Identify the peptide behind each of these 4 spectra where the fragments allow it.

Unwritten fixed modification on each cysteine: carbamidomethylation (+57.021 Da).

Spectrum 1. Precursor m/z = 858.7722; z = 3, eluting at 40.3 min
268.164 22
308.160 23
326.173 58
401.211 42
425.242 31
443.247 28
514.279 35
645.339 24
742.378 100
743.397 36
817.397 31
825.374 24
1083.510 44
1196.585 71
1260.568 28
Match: (+42.01)-LSTVASTDILATVLEEM(+15.99)PPFPER
Estimated probability: 40%
Alternatives: none
Ion assignments:
268.164 22 unassigned
308.160 23 unassigned
326.173 58 b3-H2O
401.211 42 y3
425.242 31 b4-H2O
443.247 28 b4
514.279 35 b5
645.339 24 y5
742.378 100 y6
743.397 36 unassigned
817.397 31 b8
825.374 24 unassigned
1083.510 44 y9-CH4SO
1196.585 71 y10-CH4SO
1260.568 28 y10

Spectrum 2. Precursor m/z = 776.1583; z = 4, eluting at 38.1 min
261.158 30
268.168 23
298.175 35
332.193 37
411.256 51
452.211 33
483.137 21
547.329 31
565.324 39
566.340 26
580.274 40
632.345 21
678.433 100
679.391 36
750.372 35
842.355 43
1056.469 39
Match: no confident match

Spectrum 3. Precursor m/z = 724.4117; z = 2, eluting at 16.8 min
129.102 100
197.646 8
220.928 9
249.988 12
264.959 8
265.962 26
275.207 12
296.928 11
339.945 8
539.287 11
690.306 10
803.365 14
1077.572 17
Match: KQITFLNAQIDR selected as M+1
Estimated probability: 55%
Alternatives: none
Ion assignments:
129.102 100 unassigned
197.646 8 unassigned
220.928 9 unassigned
249.988 12 unassigned
264.959 8 unassigned
265.962 26 unassigned
275.207 12 unassigned
296.928 11 unassigned
339.945 8 unassigned
539.287 11 y9²⁺
690.306 10 unassigned
803.365 14 unassigned
1077.572 17 y9

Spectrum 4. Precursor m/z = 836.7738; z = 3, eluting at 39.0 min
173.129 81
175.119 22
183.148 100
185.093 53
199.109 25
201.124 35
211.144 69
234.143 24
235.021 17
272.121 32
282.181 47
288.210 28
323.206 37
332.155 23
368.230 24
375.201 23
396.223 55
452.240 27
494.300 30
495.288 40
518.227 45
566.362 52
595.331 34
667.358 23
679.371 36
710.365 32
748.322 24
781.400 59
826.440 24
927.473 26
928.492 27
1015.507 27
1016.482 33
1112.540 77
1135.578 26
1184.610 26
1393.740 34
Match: STTPSPGIQVFPIAPSFADTFLSK
Estimated probability: 90%
Alternatives: none
Modified residues: none | Calculated mass: 2507.2948 Da | Order not shown by the fragments: S1-F11, P12-A14, D19-T20, F21-L22, S23-K24
Ion assignments:
173.129 81 unassigned
175.119 22 unassigned
183.148 100 unassigned
185.093 53 unassigned
199.109 25 unassigned
201.124 35 unassigned
211.144 69 unassigned
234.143 24 y2
235.021 17 unassigned
272.121 32 b3-H2O
282.181 47 PIA internal
288.210 28 unassigned
323.206 37 unassigned
332.155 23 unassigned
368.230 24 unassigned
375.201 23 QVF internal
396.223 55 PGIQ internal
452.240 27 unassigned
494.300 30 y4
495.288 40 PGIQV internal
518.227 45 unassigned
566.362 52 unassigned
595.331 34 unassigned
667.358 23 unassigned
679.371 36 unassigned
710.365 32 y6
748.322 24 unassigned
781.400 59 y7
826.440 24 unassigned
927.473 26 unassigned
928.492 27 y8
1015.507 27 y9
1016.482 33 unassigned
1112.540 77 y10
1135.578 26 unassigned
1184.610 26 unassigned
1393.740 34 y13

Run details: Sample: Mus musculus. Digest: trypsin. Instrument used: LTQ Orbitrap Velos. Fragmentation used: HCD.